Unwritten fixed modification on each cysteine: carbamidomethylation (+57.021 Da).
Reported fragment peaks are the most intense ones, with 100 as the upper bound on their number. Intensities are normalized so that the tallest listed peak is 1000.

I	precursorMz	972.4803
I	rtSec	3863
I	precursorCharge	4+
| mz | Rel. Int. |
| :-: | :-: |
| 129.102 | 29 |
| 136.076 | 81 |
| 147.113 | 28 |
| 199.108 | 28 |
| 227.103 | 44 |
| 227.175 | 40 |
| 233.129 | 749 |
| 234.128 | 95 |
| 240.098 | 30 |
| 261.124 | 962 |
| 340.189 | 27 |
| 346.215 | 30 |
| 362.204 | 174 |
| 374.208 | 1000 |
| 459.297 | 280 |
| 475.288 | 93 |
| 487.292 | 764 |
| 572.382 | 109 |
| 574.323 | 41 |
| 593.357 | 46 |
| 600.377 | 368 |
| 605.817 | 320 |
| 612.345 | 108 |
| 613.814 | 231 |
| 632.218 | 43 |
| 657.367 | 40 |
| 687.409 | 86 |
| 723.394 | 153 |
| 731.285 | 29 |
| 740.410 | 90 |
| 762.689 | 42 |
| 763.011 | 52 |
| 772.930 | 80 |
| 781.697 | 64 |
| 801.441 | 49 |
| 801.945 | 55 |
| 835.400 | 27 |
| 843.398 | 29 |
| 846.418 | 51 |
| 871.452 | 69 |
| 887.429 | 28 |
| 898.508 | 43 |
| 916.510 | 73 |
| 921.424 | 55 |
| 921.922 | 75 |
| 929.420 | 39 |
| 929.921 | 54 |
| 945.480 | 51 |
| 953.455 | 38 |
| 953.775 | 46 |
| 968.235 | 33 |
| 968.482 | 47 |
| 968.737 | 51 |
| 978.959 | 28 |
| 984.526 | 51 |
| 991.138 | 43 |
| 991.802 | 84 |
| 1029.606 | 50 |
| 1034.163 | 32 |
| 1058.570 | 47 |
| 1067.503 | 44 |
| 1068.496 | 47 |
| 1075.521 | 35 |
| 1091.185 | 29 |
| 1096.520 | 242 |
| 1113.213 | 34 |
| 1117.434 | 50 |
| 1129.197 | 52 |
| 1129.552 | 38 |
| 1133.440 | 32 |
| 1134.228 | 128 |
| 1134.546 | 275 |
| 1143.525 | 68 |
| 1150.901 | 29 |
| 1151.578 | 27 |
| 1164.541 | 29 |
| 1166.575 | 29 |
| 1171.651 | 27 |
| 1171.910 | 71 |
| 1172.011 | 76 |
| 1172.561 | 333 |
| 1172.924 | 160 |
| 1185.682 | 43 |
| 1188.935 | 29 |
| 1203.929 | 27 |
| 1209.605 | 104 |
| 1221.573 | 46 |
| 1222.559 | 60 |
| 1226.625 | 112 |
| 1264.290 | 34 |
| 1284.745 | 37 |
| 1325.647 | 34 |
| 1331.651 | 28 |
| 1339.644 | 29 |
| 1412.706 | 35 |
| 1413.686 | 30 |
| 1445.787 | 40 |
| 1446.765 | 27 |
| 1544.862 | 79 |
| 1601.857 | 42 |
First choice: PYLLISTQIRMEVGPTM[Oxidation]VGDEQSDPELMQHLGASK, more likely than not; PYLLISTQIRMEVGPTMVGDEQSDPELM[Oxidation]QHLGASK, less likely
Localization is not certain.
Neutral mass: 3885.892 Da
What each peak is (best match):
- 129.102: y1-H2O
- 136.076: imm(Y)
- 147.113: y1
- 199.108: int. PT
- 227.103: int. PE
- 227.175: int. LL
- 233.129: a2
- 261.124: b2
- 340.189: int. PEL
- 346.215: a3
- 362.204: y4
- 374.208: b3
- 459.297: a4
- 475.288: y5
- 487.292: b4
- 572.382: a5
- 593.357: b10(2+)
- 600.377: b5
- 605.817: y11(2+)
- 612.345: y6
- 687.409: b6
- 723.394: b12(2+)
- 740.410: y7
- 762.689: y21(3+)
- 772.930: b13(2+)
- 781.697: y22(3+)
- 801.441: b14(2+)
- 801.945: b14(2+) 13C
- 835.400: y15(2+)
- 871.452: y8
- 898.508: b8-H2O
- 916.510: b8
- 921.424: y17(2+)
- 921.922: y17(2+) 13C
- 953.455: y26(3+)
- 968.235: precursor-NH3(4+)
- 968.482: precursor-NH3(4+) 13C
- 968.737: precursor-NH3(4+) 13C2
- 984.526: y9
- 991.138: y27(3+)
- 1029.606: b9
- 1067.503: y29(3+)
- 1096.520: y30(3+)
- 1134.228: y31(3+)
- 1143.525: y21(2+)
- 1171.910: y32(3+)
- 1185.682: b10
- 1209.605: y33(3+)
- 1221.573: y23(2+)
- 1325.647: y12
- 1412.706: y13
- 1445.787: b12
- 1544.862: b13
- 1601.857: b14

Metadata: In terms of species, the sample is from Homo sapiens. Digestion protease: trypsin. Fragmentation used: HCD.